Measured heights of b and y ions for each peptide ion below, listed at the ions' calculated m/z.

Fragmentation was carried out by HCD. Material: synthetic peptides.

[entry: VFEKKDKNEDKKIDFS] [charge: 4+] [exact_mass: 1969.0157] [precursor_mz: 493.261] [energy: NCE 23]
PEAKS
624.323	100 y15+++
622.332	43 b15+++
575.300	43 y14+++
426.727	14 y7++
106.050	14 y1

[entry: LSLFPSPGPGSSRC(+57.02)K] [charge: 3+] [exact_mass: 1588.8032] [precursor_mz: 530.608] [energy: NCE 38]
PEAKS
1129.542	9 y11
1032.489	10 y10
945.457	28 y9
848.404	21 y8
791.383	20 y7
694.330	9 y6
638.809	7 y12++
637.309	4 y5
565.275	17 y11++
550.277	4 y4
516.748	19 y10++
473.232	100 y9++
463.245	1 y3
424.706	26 y8++
396.195	37 y7++
314.207	4 b3
307.143	1 y2
201.123	21 b2
147.113	2 y1

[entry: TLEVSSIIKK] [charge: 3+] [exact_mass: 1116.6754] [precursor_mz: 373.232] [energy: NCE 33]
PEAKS
903.551	6 y8
774.508	17 y7
675.440	98 y6
588.408	34 y5
501.376	22 y4
388.292	51 y3
387.758	5 y7++
344.182	14 b3
338.224	14 y6++
294.708	5 y5++
275.208	77 y2
215.139	84 b2
147.113	100 y1

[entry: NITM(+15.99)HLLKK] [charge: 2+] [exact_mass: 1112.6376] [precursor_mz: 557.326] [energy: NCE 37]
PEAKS
886.518	98 y7
839.444	11 b7
785.470	23 y6
726.360	29 b6
638.435	65 y5
613.276	27 b5
501.376	39 y4
500.305	8 y8++
476.217	5 b4
443.763	34 y7++
393.239	8 y6++
388.292	37 y3
329.182	15 b3
319.721	8 y5++
275.208	61 y2
228.134	71 b2
147.113	100 y1